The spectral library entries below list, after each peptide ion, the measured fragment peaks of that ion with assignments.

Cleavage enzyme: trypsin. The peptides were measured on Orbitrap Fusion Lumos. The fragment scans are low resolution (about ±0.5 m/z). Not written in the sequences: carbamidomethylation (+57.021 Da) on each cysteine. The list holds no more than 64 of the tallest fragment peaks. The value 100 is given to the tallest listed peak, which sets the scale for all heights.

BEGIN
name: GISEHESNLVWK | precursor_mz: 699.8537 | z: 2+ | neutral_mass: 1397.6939
# ProductMz	RelativeIntensity	ion
110.1	16	H immonium
129.0	18	y1-18
130.0	28	y1-17
143.1	48	a2
147.0	34	y1
150.1	5
159.1	86	W immonium
170.1	5
171.2	14	b2
185.0	4
187.1	5
217.7	4
240.2	9	b3-18
258.2	5	b3
267.1	9
270.1	6
288.1	12
298.2	20
315.2	5	y2-18
316.1	33	y2-17
333.2	100	y2
354.2	10
385.2	4
405.2	4
427.4	4
432.4	9	y3
468.3	10
477.1	5
483.2	7
484.2	6
485.8	5
496.3	14	a5
506.7	29
524.2	10	b5
550.1	5
553.3	7
559.2	6
571.2	8
577.4	5
581.3	15
614.8	32	y10^2
635.1	14
636.6	10
648.4	11
653.3	22	b6
680.3	17
682.2	7
740.4	13	b7
746.4	16	y6
752.4	5
769.3	10
779.4	6
797.3	15
809.2	11
824.3	5
836.1	8
837.3	8	b8-17
854.3	31	b8
866.3	12
875.4	16	y7
879.3	5
896.4	15
967.5	35	b9
1012.4	4	y8
END
Match probability: 0.99

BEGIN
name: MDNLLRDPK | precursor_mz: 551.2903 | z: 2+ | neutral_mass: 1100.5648
# ProductMz	RelativeIntensity	ion
101.1	1
104.0	4
129.1	13	y1-18
130.2	3
136.1	1
147.1	15	y1
181.2	1
200.2	1
201.2	2
219.0	2
226.2	11	y2-18
227.1	2
230.2	1
233.2	1
244.2	77	y2
247.1	4	b2
250.1	2
272.1	1
341.2	1
361.1	7	b3
387.1	1
428.3	3	y7^2
446.2	2
474.1	2	b4
485.9	1
497.2	2
498.3	1
515.2	2	y4
540.3	2
542.6	2
595.3	1
610.5	1
612.3	18
613.3	1
628.5	5	y5
710.4	1
714.3	2
727.3	4
741.4	2	y6
743.4	4	b6
761.3	1
786.4	16
824.3	2
841.4	2	b7-17
842.4	2
855.4	4	y7
858.4	100	b7
859.8	2
970.5	2
END
Match probability: 0.99

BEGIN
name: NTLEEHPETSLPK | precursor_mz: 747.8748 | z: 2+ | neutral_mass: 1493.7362
# ProductMz	RelativeIntensity	ion
110.1	17	H immonium
129.1	19	y1-18
130.1	4
143.1	7
147.2	12	y1
171.1	7
188.1	18	a2
198.1	11	b2-18
199.0	3
216.1	30	b2
221.1	2
226.2	21	y2-18
227.1	7
235.1	4
239.2	4
243.2	7
244.2	100	y2
249.0	4
267.1	7
300.1	3
301.1	5	a3
311.2	13	b3-18
328.1	6
329.2	10	b3
357.3	5	y3
372.2	3
386.5	2
396.2	5
397.2	5
415.1	5
430.3	3	a4
440.2	3	b4-18
454.7	8	y8^2
458.2	10	b4
473.0	3
500.3	6
509.2	3
510.2	14	y9-18^2
528.3	7	y5-17
545.4	6	y5
551.5	5
574.4	3
583.8	7	y10^2
587.2	7	b5
594.1	3
637.2	5
640.3	6	y11^2
647.4	7
665.4	8
674.3	5	y6
696.2	10
706.2	5	b6-18
707.3	6	b6-17
724.3	25	b6
739.1	7
753.3	3	y7-18
771.4	41	y7
776.4	4
794.1	2
836.4	3
887.3	4
890.4	6	y8-18
905.4	5
908.4	13	y8
END
Match probability: 0.99

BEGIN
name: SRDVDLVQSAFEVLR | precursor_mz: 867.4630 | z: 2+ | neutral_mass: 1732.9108
# ProductMz	RelativeIntensity	ion
120.0	10	F immonium
129.1	5
130.1	13
147.1	7
156.1	8
169.1	7
171.1	8
175.1	38	y1
185.0	6
199.2	17
200.1	16
214.2	6
227.1	30	b2-17
228.0	10
244.2	16	b2
271.2	16	y2-17
277.1	8
287.1	9
300.2	11
327.3	8
329.1	8
342.1	30	b3-17
343.4	8
359.2	25	b3
387.4	22	y3
396.4	6
407.2	7
413.2	10
442.2	7
443.2	8
457.2	8
476.4	7
477.7	6
483.5	6
501.1	9
534.3	10
543.9	7
555.3	9	b5-18
556.1	8
567.0	7
573.2	100	b5
583.3	6
603.4	6
625.4	5
629.8	6
651.4	5
663.3	11	y5
669.2	7	b6-17
686.2	12	b6
734.3	6	y6
736.3	6
785.5	26	b7
794.3	8
800.2	5
821.3	20	y7
823.7	11
846.4	6
849.5	17
852.5	15
858.6	27	prec-18^2
889.3	6
932.4	7	y8-17
949.4	23	y8
1161.7	7	y10
END
Match probability: 0.99